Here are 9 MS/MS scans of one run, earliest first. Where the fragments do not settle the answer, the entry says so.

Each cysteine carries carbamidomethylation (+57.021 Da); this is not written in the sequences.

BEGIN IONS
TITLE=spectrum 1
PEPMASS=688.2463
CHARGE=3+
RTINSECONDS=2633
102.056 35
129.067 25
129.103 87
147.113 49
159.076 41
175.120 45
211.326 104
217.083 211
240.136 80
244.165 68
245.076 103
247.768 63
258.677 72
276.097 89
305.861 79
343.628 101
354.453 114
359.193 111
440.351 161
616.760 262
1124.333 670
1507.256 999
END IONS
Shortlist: none found

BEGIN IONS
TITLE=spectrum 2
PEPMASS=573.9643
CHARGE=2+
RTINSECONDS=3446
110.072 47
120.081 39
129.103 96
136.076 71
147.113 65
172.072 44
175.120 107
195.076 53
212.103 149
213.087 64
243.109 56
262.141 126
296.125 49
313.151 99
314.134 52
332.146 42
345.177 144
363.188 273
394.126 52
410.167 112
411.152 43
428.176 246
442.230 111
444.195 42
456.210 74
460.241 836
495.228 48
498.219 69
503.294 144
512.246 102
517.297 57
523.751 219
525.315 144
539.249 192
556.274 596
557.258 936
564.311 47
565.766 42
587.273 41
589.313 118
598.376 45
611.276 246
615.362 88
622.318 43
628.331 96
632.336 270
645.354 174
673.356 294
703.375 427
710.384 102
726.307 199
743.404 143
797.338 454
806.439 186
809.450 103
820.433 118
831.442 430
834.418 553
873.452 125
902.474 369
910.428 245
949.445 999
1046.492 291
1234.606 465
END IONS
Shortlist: unidentified

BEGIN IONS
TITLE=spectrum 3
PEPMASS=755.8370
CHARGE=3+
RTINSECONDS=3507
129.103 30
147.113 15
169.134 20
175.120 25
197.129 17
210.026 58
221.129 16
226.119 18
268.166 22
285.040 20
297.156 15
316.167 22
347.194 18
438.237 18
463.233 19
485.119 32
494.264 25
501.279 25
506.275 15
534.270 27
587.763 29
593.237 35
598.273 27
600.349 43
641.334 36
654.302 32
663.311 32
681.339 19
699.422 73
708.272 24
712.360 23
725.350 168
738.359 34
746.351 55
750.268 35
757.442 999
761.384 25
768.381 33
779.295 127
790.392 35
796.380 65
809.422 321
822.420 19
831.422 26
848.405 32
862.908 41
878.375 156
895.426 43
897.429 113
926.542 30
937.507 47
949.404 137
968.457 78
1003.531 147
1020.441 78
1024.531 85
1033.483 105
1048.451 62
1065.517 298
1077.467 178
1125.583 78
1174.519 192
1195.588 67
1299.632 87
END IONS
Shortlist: unknown
Part of the spectrum fits: AGDSDPATAAATFCR [z=2] - y1 175.120, y5 654.302, y7 796.380, y8 897.429, y9 968.457, y10 1065.517

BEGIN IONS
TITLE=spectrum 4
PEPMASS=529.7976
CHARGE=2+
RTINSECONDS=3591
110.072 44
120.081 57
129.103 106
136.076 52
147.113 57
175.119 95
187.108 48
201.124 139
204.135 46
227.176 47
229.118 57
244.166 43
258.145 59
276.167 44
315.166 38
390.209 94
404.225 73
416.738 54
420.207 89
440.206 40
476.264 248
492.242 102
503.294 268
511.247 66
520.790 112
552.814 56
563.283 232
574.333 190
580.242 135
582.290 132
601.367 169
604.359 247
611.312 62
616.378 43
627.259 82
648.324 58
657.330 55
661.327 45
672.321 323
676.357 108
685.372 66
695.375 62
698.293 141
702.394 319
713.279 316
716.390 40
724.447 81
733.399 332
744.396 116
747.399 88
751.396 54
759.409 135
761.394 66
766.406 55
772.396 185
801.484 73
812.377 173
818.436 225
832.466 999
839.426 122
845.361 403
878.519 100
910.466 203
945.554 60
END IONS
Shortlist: none found
Part of the spectrum fits: KPGQAEVEALASETR [z=3] - y1 175.119, y2 276.167, y4 492.242, b6 611.312, y7 747.399, b8 839.426, b9 910.466

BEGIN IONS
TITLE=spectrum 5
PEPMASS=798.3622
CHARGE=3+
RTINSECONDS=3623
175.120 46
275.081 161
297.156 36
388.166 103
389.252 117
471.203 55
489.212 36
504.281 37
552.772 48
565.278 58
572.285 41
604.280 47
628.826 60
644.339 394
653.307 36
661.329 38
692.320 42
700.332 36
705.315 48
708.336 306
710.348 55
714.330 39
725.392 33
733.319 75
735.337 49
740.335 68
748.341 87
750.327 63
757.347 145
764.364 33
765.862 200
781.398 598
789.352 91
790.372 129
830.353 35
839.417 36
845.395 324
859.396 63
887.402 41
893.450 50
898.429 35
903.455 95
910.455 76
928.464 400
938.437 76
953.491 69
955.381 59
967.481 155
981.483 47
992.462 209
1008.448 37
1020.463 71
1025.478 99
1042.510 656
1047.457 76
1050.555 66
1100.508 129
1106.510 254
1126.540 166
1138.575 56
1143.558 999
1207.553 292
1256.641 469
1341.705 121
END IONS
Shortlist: no peptide assigned
Part of the spectrum fits: NCLTNFHGM(ox)DLTR [z=2] - y1 175.120, b2 275.081, b3 388.166, y3 389.252, b4 489.212, y4 504.281, y6 708.336, b6 750.327, y7 845.395, y8 992.462, y9 1106.510, y10 1207.553

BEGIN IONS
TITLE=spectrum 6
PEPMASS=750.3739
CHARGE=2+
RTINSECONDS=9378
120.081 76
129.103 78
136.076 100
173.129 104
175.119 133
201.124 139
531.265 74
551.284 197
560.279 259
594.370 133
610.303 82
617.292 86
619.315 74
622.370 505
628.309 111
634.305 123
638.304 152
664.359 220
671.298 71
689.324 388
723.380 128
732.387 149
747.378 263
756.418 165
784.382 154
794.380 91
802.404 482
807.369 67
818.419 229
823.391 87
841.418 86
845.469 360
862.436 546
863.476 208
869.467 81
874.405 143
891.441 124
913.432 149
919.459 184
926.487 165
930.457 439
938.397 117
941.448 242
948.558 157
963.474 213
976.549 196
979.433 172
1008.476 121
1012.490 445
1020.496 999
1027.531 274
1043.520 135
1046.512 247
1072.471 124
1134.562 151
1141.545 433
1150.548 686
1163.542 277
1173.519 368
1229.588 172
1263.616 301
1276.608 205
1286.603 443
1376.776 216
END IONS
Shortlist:
1. VAREPSCPFPSPR - 30%
2. RLAM(ox)EHRACPSR - 5%
Another sequence also explains some of the peaks.
Peaks accounted for under the best match:
  120.081 F immonium
  175.119 y1
  1141.545 b10
  1173.519 y10

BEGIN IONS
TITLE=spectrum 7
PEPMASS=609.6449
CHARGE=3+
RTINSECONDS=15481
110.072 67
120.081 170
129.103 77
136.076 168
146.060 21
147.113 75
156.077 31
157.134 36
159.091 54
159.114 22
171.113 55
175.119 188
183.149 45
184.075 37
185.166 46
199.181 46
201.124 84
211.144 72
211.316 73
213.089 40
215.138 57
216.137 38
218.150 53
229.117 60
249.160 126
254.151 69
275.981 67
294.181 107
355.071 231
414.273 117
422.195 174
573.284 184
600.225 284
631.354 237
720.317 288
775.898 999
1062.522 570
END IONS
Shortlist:
1. LDLM(ox)YLTGWSHYLAK - 75%
Peaks accounted for:
  110.072 H immonium
  129.103 y1-H2O
  136.076 Y immonium
  147.113 y1
  159.091 W immonium
  201.124 a2
  218.150 y2
  229.117 b2
  631.354 y5
  1062.522 y9

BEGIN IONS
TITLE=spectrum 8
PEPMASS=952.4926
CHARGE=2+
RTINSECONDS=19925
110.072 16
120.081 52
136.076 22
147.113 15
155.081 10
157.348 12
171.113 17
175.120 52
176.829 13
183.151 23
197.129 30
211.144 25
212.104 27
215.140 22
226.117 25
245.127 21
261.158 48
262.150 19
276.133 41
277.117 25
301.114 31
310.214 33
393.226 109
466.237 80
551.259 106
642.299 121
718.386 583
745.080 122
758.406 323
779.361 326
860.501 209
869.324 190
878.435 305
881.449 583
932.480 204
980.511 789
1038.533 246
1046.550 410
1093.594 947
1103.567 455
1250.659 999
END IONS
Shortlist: none found

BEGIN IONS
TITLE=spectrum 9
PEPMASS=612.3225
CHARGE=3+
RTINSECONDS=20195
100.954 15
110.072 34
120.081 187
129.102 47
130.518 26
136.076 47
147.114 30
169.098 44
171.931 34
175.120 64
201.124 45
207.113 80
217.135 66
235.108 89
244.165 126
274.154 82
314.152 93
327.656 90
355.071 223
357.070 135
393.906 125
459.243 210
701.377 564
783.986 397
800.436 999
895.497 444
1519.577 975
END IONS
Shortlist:
1. FSPFSVQELVEIFHR - 90%
Monoisotopic mass: 1833.9414 Da
Precursor mass error: +2.3 ppm
Matched intensity: 44%
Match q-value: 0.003
Order not fixed by the main ion series: F1-S2, P3-L9, E11-I12, F13-H14
Peaks accounted for:
  110.072 H immonium
  120.081 F immonium
  175.120 y1
  207.113 a2
  235.108 b2
  314.152 b3-H2O
  459.243 y3
  701.377 y5
  800.436 y6

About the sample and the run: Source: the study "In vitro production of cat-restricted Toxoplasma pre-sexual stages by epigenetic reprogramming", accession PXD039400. Species listed for the study: Homo sapiens and Toxoplasma gondii RH. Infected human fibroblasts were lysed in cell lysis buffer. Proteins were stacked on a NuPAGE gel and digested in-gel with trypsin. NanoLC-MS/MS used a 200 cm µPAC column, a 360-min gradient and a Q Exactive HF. Proteins were digested with trypsin. The instrument in this experiment was Q Exactive HF.